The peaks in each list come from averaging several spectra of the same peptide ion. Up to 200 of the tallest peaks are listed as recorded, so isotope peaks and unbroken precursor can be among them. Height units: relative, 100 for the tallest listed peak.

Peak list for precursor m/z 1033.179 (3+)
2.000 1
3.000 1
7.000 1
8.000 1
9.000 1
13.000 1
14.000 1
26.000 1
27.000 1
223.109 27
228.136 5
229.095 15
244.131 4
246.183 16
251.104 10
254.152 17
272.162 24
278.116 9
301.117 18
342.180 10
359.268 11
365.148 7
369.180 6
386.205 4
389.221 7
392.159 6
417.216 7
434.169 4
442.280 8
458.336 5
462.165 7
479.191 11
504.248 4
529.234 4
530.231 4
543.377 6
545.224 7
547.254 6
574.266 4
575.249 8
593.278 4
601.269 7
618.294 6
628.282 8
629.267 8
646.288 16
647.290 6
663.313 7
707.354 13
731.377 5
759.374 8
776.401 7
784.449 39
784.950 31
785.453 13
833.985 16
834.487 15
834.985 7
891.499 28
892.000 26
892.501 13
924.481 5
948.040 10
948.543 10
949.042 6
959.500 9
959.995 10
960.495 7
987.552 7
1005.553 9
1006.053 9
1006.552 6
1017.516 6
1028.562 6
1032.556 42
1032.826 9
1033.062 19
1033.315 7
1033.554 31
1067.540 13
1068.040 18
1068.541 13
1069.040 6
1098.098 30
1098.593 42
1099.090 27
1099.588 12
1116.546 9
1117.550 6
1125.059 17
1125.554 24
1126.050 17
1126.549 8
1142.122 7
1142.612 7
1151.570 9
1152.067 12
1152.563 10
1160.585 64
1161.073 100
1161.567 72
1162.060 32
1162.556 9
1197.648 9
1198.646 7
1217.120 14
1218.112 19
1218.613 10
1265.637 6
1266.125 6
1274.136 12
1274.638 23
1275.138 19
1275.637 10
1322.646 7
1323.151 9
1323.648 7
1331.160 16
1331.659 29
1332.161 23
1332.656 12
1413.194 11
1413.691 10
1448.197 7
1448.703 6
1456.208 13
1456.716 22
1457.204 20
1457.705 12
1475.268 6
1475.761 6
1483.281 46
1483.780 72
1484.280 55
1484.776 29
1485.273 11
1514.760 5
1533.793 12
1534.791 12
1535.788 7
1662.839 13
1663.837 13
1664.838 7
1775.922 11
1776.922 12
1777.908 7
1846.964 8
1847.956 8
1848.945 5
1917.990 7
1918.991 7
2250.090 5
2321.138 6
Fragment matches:
- 246.183: y2
- 254.152: b3-H2O
- 272.162: b3
- 359.268: y3
- 417.216: b4-H2O
- 458.336: y4
- 646.288: b6-NH3
- 647.290: b6-NH3 iso1
- 663.313: b6
- 759.374: b7-NH3
- 776.401: b7
- 1218.112: y23^2
- 1218.613: y23^2 iso1
- 1448.197: y27-H2O^2
- 1448.703: y27-H2O^2 iso1
Top candidate: ALSYNNIADTDAALECVKEFAEPACVIVK, 60%

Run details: The origin of the sample is Escherichia coli. Peptide fragmentation: HCD.